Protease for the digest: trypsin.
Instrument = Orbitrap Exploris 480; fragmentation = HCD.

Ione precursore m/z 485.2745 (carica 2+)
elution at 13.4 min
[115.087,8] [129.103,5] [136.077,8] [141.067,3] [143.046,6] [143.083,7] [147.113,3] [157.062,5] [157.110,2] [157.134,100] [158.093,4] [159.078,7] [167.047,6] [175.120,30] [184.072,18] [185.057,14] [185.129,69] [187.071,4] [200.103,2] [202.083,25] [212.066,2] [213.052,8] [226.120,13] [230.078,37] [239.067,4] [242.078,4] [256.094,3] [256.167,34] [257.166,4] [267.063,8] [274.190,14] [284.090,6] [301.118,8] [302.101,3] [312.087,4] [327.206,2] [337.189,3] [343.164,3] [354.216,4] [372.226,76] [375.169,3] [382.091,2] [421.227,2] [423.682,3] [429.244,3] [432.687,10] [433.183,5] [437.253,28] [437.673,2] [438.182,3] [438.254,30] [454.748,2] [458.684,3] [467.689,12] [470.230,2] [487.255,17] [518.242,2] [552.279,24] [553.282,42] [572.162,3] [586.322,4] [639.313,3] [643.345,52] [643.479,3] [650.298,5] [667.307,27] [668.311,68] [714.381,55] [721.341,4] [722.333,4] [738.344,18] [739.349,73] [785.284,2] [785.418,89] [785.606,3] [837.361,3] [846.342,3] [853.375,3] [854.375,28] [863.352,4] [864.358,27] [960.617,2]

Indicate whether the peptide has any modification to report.
No modification to report.

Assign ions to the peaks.
- y1+ +K, 147.113
- y3+ +PQ, 372.226
- y4+ +D, 487.255
- y5+ +V, 586.322
- y6+ +G, 643.345
- y7+ +A, 714.381
- y8+ +A, 785.418
- b2+ +AL, 185.129
- b3+ +A, 256.167
- b4+ +A, 327.206
- y1-H2O+, 129.103
- y3-H2O+, 354.216
- y4-NH3+, 470.230
- a2+, 157.134
- int AA-CO, 115.087
- int AA, 143.083
- int AAG, 200.103
- int PQ, 226.120
- int AGVD, 343.164

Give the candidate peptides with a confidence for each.
#1 ALAAGVDPQK - 0.99
Further peaks fit a co-eluting peptide: NDADDYVR (2+), giving y1+ 175.120, b2+ 230.078, y2+ 274.190, b3+ 301.118, y3+ 437.253, y4+ 552.279, y5+ 667.307, y6+ 738.344, y7+ 853.375